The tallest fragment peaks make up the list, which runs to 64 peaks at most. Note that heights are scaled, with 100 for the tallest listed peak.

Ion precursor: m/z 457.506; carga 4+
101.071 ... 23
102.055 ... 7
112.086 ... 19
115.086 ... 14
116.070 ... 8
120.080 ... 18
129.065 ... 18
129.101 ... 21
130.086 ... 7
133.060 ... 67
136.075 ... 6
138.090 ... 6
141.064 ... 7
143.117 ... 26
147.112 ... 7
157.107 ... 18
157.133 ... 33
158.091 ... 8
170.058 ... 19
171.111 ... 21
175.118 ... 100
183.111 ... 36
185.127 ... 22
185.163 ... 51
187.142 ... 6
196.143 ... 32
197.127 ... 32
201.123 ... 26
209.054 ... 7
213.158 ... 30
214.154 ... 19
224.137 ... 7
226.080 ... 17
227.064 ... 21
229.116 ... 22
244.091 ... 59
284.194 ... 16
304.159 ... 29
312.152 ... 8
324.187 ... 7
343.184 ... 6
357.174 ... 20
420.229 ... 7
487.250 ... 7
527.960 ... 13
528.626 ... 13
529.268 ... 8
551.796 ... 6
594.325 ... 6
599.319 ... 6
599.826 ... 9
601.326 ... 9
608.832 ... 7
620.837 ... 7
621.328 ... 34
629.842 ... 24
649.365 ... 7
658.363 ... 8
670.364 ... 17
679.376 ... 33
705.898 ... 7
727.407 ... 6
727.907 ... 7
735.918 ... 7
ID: LDQLVALVETRREER [99%]
Theoretical neutral mass: 1826.0010 Da | Explained intensity: 38% | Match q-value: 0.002 | Protein: DUF349 domain-containing protein (SCO1511, Q8CK26) | Species: Streptomyces coelicolor
Ion assignments:
m/z 101.071: immonium Q
m/z 102.055: immonium E
m/z 112.086: immonium R-NH3
m/z 157.107: y1-H2O
m/z 158.091: y1-NH3
m/z 175.118: y1
m/z 201.123: a2
m/z 229.116: b2
m/z 284.194: int. LVA
m/z 304.159: y2
m/z 357.174: b3
m/z 420.229: y10+++
m/z 529.268: y8-NH3++
m/z 594.325: y9++
m/z 620.837: y10-H2O++
m/z 621.328: y10-NH3++
m/z 629.842: y10++
m/z 670.364: y11-H2O++
m/z 679.376: y11++
m/z 727.407: y12-NH3++
m/z 727.907: y12-NH3++ iso1
m/z 735.918: y12++

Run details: Sample species: Streptomyces coelicolor A3(2). The study tests whether the antibiotic-responsive transcription factor WblC (WhiB7) changes the protein composition of ribosomes during tetracycline stress in Streptomyces coelicolor. 70S ribosome fractions from untreated wild type, tetracycline-treated wild type and tetracycline-treated ΔwblC cells were compared by label-free quantitative proteomics. Sample conditions: strain: A3(2); material: 70S ribosome fraction; genotype: wblC deletion mutant; treatment: tetracycline; dose: 0.25 µg/ml; time: 2 h. The peptides result from digestion with trypsin. The peptide ions were fragmented by HCD; the mass spectrometer was Q Exactive.